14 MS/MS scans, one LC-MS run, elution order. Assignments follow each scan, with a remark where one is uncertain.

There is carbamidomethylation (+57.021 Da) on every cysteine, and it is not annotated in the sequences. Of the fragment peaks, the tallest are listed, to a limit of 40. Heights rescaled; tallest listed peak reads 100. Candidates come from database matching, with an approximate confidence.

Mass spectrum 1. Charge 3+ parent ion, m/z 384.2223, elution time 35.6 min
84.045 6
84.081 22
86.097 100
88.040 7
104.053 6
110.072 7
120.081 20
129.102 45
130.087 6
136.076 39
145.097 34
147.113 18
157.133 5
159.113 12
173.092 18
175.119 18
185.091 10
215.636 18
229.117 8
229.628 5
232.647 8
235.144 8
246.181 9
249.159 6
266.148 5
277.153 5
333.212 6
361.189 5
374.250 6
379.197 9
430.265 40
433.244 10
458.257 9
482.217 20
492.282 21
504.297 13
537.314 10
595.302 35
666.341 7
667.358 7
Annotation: [(147.113, "y1 +K"), (246.181, "y2 +V"), (333.212, "y3 +S"), (430.265, "y4 +P"), (215.636, "y4(2+)"), (379.197, "b3 +SKY"), (492.282, "b4 +I"), (129.102, "y1-H2O"), (130.087, "y1-NH3"), (361.189, "b3-H2O"), (185.091, "int. PS"), (229.117, "int. LD"), (249.159, "int. YI-CO"), (277.153, "int. YI"), (84.081, "imm. K-NH3"), (86.097, "imm. L/I"), (88.040, "imm. D"), (136.076, "imm. Y")]
ID: SKYILDPSVK isolated at M+1, probability 99%
Cleavages seen: 6 of 9

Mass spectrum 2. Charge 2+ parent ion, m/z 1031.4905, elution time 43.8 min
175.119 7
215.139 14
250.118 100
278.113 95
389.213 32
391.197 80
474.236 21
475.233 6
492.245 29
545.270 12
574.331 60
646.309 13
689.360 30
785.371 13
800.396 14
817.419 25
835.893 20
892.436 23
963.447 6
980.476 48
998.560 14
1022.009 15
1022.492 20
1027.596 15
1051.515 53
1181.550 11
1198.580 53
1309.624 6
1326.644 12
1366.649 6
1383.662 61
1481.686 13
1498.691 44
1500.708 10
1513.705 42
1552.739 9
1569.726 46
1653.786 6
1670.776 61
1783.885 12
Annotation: [(389.213, "y4"), (574.331, "y6 +GK"), (689.360, "y7 +N[Deamidated]"), (817.419, "y8 +Q"), (980.476, "y9 +Y"), (1051.515, "y10 +A"), (1198.580, "y11 +F"), (1326.644, "y12 +Q"), (1383.662, "y13 +G"), (1498.691, "y14 +D"), (1569.726, "y15 +A"), (785.371, "y15(2+)"), (1670.776, "y16 +T"), (835.893, "y16(2+)"), (892.436, "y17(2+) +L"), (278.113, "b2 +NY"), (391.197, "b3 +L"), (492.245, "b4 +T"), (800.396, "y8-NH3"), (963.447, "y9-NH3"), (1181.550, "y11-NH3"), (1309.624, "y12-NH3"), (1366.649, "y13-NH3"), (474.236, "b4-H2O"), (545.270, "b5-H2O"), (250.118, "a2"), (215.139, "int. LT")]
ID: NYLTADGQFAYQN[Deamidated]GKGNAK isolated at M+1, probability 75%; something else, probability 25%

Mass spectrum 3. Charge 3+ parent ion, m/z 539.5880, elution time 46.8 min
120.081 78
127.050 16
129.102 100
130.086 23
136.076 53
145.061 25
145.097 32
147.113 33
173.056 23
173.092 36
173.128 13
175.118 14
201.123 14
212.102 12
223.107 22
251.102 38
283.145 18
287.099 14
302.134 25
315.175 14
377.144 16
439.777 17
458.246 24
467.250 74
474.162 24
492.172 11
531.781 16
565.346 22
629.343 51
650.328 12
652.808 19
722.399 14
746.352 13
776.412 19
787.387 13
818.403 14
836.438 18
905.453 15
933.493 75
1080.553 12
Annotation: [(147.113, "y1 +K"), (722.399, "y5"), (836.438, "y6 +N"), (933.493, "y7 +P"), (467.250, "y7(2+)"), (1080.553, "y8 +F"), (173.056, "b2 +N[Deamidated]G"), (287.099, "b3 +N"), (129.102, "y1-H2O"), (130.086, "y1-NH3"), (145.061, "a2"), (212.102, "int. PN"), (223.107, "int. SY-CO"), (251.102, "int. SY"), (650.328, "int. PNYKF"), (787.387, "int. PNYKFH"), (120.081, "imm. F"), (136.076, "imm. Y")]
ID: N[Deamidated]GNSYFPNYKFHK, probability 95%
Cleavages seen: 7 of 12

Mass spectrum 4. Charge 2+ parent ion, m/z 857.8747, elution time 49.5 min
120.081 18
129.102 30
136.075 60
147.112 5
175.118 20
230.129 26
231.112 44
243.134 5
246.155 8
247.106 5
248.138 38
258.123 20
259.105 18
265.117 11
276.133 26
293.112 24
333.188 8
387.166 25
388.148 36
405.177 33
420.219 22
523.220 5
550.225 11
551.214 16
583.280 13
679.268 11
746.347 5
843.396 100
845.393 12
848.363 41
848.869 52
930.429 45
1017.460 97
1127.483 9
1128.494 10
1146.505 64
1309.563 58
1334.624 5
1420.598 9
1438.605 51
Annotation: [(175.118, "y1 +R"), (246.155, "y2 +A"), (333.188, "y3 +S"), (420.219, "y4 +S"), (583.280, "y5 +Y"), (746.347, "y6 +Y"), (843.396, "y7 +P"), (930.429, "y8 +S"), (1017.460, "y9 +S"), (1146.505, "y10 +E"), (1309.563, "y11 +Y"), (1438.605, "y12 +E"), (276.133, "b2 +QF"), (405.177, "b3 +E"), (1128.494, "y10-H2O"), (1420.598, "y12-H2O"), (258.123, "b2-H2O"), (259.105, "b2-NH3"), (387.166, "b3-H2O"), (388.148, "b3-NH3"), (550.225, "b4-H2O"), (551.214, "b4-NH3"), (679.268, "b5-H2O"), (248.138, "a2"), (848.363, "prec-H2O(2+)"), (265.117, "int. EY-CO"), (293.112, "int. EY"), (120.081, "imm. F"), (136.075, "imm. Y"), (848.869, "prec-H2O(2+) 13C")]
ID: QFEYESSPYYSSAR isolated at M+1, probability 99%
Cleavages seen: 12 of 13

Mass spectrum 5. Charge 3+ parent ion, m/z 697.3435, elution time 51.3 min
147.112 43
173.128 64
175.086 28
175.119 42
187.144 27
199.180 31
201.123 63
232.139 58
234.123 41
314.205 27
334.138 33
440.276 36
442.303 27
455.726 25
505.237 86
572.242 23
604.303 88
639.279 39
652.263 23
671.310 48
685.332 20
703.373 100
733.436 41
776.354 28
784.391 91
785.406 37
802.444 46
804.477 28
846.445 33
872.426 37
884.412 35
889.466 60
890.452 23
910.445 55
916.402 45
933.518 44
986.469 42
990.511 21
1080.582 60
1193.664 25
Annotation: [(175.119, "y1 +R"), (232.139, "y2 +G"), (505.237, "y5 +GTD"), (604.303, "y6 +V"), (703.373, "y7 +V"), (802.444, "y8 +V"), (889.466, "y9 +S"), (990.511, "y10 +T"), (572.242, "b5"), (671.310, "b6 +V"), (784.391, "b7 +L"), (986.469, "b8 +W[Oxidation]"), (872.426, "b16(2+)"), (785.406, "y8-NH3"), (685.332, "b12-H2O(2+)")]
ID: DRNGEVLW[Oxidation]NTSVVVGTDGR, probability 75%; something else, probability 25%

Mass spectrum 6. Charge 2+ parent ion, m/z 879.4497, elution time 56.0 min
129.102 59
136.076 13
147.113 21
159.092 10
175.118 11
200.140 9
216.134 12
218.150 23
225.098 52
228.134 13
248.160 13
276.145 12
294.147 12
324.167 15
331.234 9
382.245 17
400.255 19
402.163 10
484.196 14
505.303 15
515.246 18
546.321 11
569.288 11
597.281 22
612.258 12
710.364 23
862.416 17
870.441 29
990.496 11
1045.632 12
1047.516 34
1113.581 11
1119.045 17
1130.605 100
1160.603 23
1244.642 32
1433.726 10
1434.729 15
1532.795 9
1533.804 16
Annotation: [(147.113, "y1 +K"), (218.150, "y2 +A"), (331.234, "y3 +I"), (546.321, "y6 +GSA"), (990.496, "y10"), (1047.516, "y11 +G"), (1160.603, "y12 +I"), (1433.726, "y14 +CI"), (1532.795, "y15 +V"), (225.098, "b2 +HS"), (324.167, "b3 +V"), (484.196, "b4 +C"), (597.281, "b5 +I"), (710.364, "b6 +I"), (129.102, "y1-H2O"), (200.140, "y2-H2O"), (569.288, "a5"), (159.092, "imm. W"), (1434.729, "y14 13C"), (1533.804, "y15 13C")]
ID: HSVCIIGSGNWGSAIAK isolated at M+1, probability 99%
Cleavages seen: 10 of 16

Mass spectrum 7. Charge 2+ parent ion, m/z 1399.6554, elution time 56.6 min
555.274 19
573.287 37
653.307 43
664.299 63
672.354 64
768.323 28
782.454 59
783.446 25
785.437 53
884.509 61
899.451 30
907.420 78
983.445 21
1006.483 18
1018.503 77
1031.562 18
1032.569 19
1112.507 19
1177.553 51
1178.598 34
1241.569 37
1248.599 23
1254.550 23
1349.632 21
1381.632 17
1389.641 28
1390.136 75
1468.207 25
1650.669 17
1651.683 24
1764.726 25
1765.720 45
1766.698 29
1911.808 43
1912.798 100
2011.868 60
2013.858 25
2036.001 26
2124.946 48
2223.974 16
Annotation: [(653.307, "y5"), (768.323, "y6 +D"), (983.445, "y8 +SK"), (1112.507, "y9 +Q[Deamidated]"), (1241.569, "y10 +E"), (1651.683, "y13 +SYC"), (1765.720, "y14 +N"), (1912.798, "y15 +F"), (2011.868, "y16 +V"), (2124.946, "y17 +L"), (2223.974, "y18 +V"), (573.287, "b5"), (672.354, "b6 +V"), (785.437, "b7 +L"), (884.509, "b8 +V"), (1031.562, "b9 +F"), (907.420, "b15(2+)"), (555.274, "b5-H2O"), (1006.483, "b17-NH3(2+)"), (1389.641, "prec-H2O(2+)"), (1390.136, "prec-NH3(2+)"), (1032.569, "b9 13C")]
ID: LSDKEVLVFNSYCEQ[Deamidated]SKDCAQFK isolated at M+2, probability 45%; LSDKEVLVFN[Deamidated]SYCEQSKDCAQFK isolated at M+2, probability 40%; something else, probability 15%

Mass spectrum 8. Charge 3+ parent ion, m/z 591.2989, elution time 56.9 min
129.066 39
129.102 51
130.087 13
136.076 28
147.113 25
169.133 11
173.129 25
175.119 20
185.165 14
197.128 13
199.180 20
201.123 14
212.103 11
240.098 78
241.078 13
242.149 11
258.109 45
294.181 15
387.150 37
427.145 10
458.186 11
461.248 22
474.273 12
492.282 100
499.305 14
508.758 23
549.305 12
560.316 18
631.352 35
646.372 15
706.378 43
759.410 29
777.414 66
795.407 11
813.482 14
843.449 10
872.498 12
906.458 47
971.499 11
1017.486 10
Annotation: [(175.119, "y1 +R"), (461.248, "y4 +QSA"), (560.316, "y5 +V"), (631.352, "y6 +A"), (759.410, "y7 +Q"), (872.498, "y8 +L"), (212.103, "b3-H2O")]
ID: AASTDPVEQ[Deamidated]LQAVQSAR, probability 75%; AASTDPVEQLQAVQSAR isolated at M+1, probability 15%

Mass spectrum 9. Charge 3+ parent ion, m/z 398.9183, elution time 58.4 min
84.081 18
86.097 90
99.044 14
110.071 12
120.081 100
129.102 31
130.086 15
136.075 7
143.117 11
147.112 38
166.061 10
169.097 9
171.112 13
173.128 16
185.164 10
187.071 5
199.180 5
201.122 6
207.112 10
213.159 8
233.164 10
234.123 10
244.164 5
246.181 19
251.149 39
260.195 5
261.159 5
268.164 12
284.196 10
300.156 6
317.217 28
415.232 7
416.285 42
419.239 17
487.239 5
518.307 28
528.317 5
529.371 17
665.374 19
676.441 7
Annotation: [(147.112, "y1 +K"), (246.181, "y2 +V"), (317.217, "y3 +A"), (416.285, "y4 +V"), (529.371, "y5 +L"), (676.441, "y6 +F"), (251.149, "b2 +IH"), (419.239, "b4 +PA"), (518.307, "b5 +V"), (665.374, "b6 +F"), (129.102, "y1-H2O"), (130.086, "y1-NH3"), (143.117, "int. AV-CO"), (169.097, "int. PA"), (171.112, "int. AV"), (185.164, "int. LV-CO"), (213.159, "int. LV"), (233.164, "int. FL-CO"), (261.159, "int. FL"), (268.164, "int. PAV"), (284.196, "int. LVA"), (415.232, "int. PAVF"), (528.317, "int. PAVFL"), (84.081, "imm. K-NH3"), (86.097, "imm. L/I"), (110.071, "imm. H"), (120.081, "imm. F")]
ID: IHPAVFLVAVK isolated at M+1, probability 99%
Cleavages seen: 8 of 10

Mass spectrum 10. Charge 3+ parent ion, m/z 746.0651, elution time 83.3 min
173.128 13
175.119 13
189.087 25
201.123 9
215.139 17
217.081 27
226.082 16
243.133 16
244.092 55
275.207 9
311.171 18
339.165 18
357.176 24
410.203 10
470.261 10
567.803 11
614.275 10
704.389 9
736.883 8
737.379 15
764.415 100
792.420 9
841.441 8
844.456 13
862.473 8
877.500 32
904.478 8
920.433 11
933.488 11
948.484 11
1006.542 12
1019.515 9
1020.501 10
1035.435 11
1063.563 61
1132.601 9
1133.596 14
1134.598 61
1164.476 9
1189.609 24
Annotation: [(933.488, "y9"), (1133.596, "y11 +SI"), (736.883, "y14(2+) +EPI"), (1189.609, "b11"), (311.171, "b3-H2O"), (737.379, "y14(2+) 13C"), (1134.598, "y11 13C")]
ID: QTVFSLSEPISITEGEIVTGK isolated at M+1, probability 55%; KLQNSGYEVIFLGFGLPEPK, probability 15%; something else, probability 30%

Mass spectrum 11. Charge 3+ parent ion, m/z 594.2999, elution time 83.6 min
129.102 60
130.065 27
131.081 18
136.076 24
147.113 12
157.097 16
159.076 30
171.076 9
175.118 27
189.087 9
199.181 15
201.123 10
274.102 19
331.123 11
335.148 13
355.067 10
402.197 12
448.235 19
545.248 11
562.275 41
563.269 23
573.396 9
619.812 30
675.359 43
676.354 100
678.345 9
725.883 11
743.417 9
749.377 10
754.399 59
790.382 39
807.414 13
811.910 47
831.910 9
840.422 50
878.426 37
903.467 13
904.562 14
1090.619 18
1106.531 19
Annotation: [(175.118, "y1 +R"), (335.148, "y2 +C"), (448.235, "y3 +L"), (562.275, "y4 +N"), (675.359, "y5 +L"), (790.382, "y6 +D"), (903.467, "y7 +I"), (563.269, "y9(2+) +AE[Cation:Na]"), (619.812, "y10(2+) +I"), (676.354, "y11(2+) +L"), (725.883, "y12(2+) +V"), (754.399, "y13(2+) +G"), (811.910, "y14(2+) +D"), (840.422, "y15(2+) +G"), (159.076, "b2 +TG"), (274.102, "b3 +D"), (331.123, "b4 +G"), (878.426, "b9"), (1106.531, "b11 +ID"), (545.248, "y4-NH3"), (831.910, "y15-NH3(2+)"), (131.081, "a2"), (129.102, "int. GV-CO"), (157.097, "int. GV")]
ID: TGDGVLIAEIDLNLCR and a sodium ion in place of a proton (+21.982 Da), position not fixed by the fragments, probability 90%

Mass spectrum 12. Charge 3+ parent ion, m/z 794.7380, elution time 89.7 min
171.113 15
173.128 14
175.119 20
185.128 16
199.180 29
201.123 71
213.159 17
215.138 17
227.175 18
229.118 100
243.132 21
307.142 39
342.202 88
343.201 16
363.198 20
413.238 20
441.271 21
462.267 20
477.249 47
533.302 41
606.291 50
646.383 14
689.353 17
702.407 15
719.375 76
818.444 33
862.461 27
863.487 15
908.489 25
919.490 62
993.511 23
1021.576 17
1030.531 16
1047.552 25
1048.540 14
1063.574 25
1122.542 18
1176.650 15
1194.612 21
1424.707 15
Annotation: [(307.142, "y2 +CK"), (477.249, "y4 +GL"), (606.291, "y5 +E"), (719.375, "y6 +L"), (818.444, "y7 +V"), (919.490, "y8 +T"), (1047.552, "y9 +Q"), (1194.612, "y10 +F"), (1424.707, "y12 +TE"), (229.118, "b2 +DL"), (342.202, "b3 +L"), (441.271, "b4 +V"), (1030.531, "y9-NH3"), (201.123, "a2"), (171.113, "int. VA"), (199.180, "int. LL-CO"), (213.159, "int. LV"), (215.138, "int. LE-CO"), (227.175, "int. LL"), (243.132, "int. LE"), (413.238, "int. LEGL")]
ID: DLLVANTTETEFQTVLEGLCK isolated at M+1, probability 98%
Cleavages seen: 12 of 20

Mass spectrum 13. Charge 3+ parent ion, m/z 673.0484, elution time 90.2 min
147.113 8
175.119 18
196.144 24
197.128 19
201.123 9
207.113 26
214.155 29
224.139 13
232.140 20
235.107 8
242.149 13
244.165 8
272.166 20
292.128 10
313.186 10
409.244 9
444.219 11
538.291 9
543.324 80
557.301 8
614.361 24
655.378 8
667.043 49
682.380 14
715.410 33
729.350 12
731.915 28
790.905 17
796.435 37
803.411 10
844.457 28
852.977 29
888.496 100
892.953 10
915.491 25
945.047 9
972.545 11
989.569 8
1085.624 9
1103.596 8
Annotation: nothing assigned
ID: not identified

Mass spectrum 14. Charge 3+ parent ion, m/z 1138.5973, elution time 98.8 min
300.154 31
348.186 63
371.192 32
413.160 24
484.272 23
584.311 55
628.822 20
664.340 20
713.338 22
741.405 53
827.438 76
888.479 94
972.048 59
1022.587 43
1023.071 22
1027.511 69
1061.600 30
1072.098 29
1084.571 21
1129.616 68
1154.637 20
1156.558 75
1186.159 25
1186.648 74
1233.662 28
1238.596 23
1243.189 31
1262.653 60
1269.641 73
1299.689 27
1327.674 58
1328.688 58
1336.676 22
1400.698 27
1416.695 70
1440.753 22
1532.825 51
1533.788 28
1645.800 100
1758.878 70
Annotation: [(348.186, "y3 +SNK"), (584.311, "y5 +HV"), (713.338, "y6 +E"), (1027.511, "y9 +SNL"), (1156.558, "y10 +E"), (1269.641, "y11 +L"), (1416.695, "y12 +F"), (1645.800, "y14 +TQ"), (1758.878, "y15 +L"), (1262.653, "y23(2+)"), (1400.698, "y25(2+) +EF"), (300.154, "b3 +ALD"), (371.192, "b4 +A"), (484.272, "b5 +L"), (741.405, "b7 +KE"), (888.479, "b8 +F"), (628.822, "b12(2+)"), (1327.674, "b13 +A"), (664.340, "b13(2+)"), (1440.753, "b14 +L"), (827.438, "b16(2+) +NV"), (1532.825, "b28(2+)"), (1299.689, "a13"), (1328.688, "b13 13C")]
ID: ALDALKEFPVDGALNVLTQFLESNLEHVSNK isolated at M+2, probability 99%
Cleavages seen: 18 of 30

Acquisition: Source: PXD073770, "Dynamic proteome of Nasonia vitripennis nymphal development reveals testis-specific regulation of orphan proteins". Organism of origin: Nasonia vitripennis. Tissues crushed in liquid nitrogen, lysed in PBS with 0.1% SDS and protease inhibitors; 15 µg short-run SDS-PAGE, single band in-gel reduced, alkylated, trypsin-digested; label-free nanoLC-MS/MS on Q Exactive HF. The digest was prepared with trypsin. Which instrument? Q Exactive HF.